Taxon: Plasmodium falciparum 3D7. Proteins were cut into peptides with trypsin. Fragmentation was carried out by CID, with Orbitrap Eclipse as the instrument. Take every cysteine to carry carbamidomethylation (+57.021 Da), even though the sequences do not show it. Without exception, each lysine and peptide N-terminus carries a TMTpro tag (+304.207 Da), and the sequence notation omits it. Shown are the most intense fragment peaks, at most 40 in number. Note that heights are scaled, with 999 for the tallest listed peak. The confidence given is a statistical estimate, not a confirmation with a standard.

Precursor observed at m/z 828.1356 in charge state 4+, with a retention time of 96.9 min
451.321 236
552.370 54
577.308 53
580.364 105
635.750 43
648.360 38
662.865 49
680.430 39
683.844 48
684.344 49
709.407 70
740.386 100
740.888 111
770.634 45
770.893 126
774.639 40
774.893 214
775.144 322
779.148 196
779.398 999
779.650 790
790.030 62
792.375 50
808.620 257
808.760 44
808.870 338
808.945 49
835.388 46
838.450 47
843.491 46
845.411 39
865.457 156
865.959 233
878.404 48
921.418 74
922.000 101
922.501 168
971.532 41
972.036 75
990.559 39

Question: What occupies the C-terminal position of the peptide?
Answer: Lysine (K)

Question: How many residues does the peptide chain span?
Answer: The peptide has 21 residues.

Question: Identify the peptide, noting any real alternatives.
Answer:
1. S[Phospho]NENNS[Phospho]EEVIHLLRENEEEEK: almost certain, 99%

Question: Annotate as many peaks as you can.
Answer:
- y1, 451.32
- y11+++, 577.31
- y2, 580.36
- y8++, 683.84
- y8++ M+1, 684.34
- y3, 709.41
- y9++, 740.39
- y9++ M+1, 740.89
- y4, 838.45
- b5-H3PO4, 845.41
- y11++, 865.46
- y11++ M+1, 865.96
- y12++, 922.00
- y12++ M+1, 922.50
- y13++, 971.53
- y13++ M+1, 972.04

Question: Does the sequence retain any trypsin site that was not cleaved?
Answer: The missed-cleavage count is 1, with no cut after R14.